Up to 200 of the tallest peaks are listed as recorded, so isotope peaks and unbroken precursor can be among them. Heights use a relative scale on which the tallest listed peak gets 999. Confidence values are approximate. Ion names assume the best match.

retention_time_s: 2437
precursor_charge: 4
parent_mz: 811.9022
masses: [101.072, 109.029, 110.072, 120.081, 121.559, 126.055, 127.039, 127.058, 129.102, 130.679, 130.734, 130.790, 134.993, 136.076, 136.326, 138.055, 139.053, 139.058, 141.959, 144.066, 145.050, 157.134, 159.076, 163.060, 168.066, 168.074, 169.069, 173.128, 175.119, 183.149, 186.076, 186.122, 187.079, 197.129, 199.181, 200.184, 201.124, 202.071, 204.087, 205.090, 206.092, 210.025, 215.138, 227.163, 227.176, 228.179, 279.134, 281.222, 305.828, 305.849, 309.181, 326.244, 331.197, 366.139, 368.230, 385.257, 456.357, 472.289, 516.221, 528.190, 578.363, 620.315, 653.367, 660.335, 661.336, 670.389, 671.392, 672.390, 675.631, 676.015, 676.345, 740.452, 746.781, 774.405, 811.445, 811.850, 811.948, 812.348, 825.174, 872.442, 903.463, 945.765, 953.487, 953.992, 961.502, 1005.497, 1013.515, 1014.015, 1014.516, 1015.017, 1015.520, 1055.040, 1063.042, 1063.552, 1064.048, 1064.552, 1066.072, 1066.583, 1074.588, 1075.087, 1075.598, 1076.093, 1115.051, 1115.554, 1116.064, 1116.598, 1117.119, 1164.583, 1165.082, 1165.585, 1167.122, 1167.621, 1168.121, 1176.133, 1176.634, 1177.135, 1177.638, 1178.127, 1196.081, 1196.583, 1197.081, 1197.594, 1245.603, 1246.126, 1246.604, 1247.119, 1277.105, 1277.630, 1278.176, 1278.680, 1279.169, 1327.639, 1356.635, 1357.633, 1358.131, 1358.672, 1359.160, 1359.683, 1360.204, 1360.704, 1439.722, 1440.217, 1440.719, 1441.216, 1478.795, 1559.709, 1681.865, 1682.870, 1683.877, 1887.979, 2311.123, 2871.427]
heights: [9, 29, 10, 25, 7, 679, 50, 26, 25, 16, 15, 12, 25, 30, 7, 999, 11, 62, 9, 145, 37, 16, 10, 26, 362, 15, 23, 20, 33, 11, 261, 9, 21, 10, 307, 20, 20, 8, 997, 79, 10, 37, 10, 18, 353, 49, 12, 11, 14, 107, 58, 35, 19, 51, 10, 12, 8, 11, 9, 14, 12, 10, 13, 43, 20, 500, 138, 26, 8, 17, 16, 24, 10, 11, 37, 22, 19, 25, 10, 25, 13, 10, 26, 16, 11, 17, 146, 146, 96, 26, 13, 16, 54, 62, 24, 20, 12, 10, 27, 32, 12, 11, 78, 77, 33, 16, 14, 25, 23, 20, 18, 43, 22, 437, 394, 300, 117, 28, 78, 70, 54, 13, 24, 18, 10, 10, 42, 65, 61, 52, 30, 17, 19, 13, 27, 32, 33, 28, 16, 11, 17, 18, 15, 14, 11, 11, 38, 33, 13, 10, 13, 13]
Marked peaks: 175.119 is y1 | 385.257 is y3 | 472.289 is y4 | 670.389 is y6 | 872.442 is y8 | 961.502 is y17++ | 227.176 is b2 | 326.244 is b3 | 1478.795 is b13 | 368.230 is y3-NH3 | 653.367 is y6-NH3 | 903.463 is y16-NH3++ | 199.181 is a2 | 138.055 is ox HexNAc fragment | 144.066 is ox HexNAc fragment | 168.066 is ox HexNAc-2H2O | 186.076 is ox HexNAc-H2O | 204.087 is ox HexNAc | 366.139 is ox HexHexNAc | 528.190 is ox Hex2HexNAc | 1074.588 is Y0++ | 1176.133 is Y1++ | 1439.722 is Y4++ | 173.128 is internal-IS-CO | 197.129 is internal-VP | 201.124 is internal-IS | 139.058 is ox HexNAc fragment M+1 | 169.069 is ox HexNAc-2H2O M+1 | 187.079 is ox HexNAc-H2O M+1 | 200.184 is a2 M+1 | 205.090 is ox HexNAc M+1 | 206.092 is ox HexNAc M+2 | 228.179 is b2 M+1 | 671.392 is y6 M+1 | 672.390 is y6 M+2 | 1075.087 is Y0++ M+1 | 1176.634 is Y1++ M+1 | 1177.135 is Y1++ M+2 | 1177.638 is Y1++ M+3 | 1440.217 is Y4++ M+1 | 1440.719 is Y4++ M+2 | 1441.216 is Y4++ M+3
ID: IIVPLNNREN(HexNAc3Hex3)ISDPTSPLR selected as M+1 - 90%
Elemental formula: C135H227N31O60
Monoisotopic mass: 3242.5665 Da
Protein match: Immunoglobulin J chain (JCHAIN, P01591)
Organism: Homo sapiens

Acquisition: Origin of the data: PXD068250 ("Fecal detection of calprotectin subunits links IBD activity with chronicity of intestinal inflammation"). The sample comes from Homo sapiens. Stool supernatant co-immunoprecipitation with S100A8 or S100A9 antibodies on magnetic beads, formic acid elution, trypsin digestion with DTT/iodoacetamide; some samples spiked with heavy peptides; LC-MS/MS on Orbitrap Eclipse. Cleavage enzyme: trypsin. Fragmentation by HCD; spectra measured on Orbitrap Eclipse.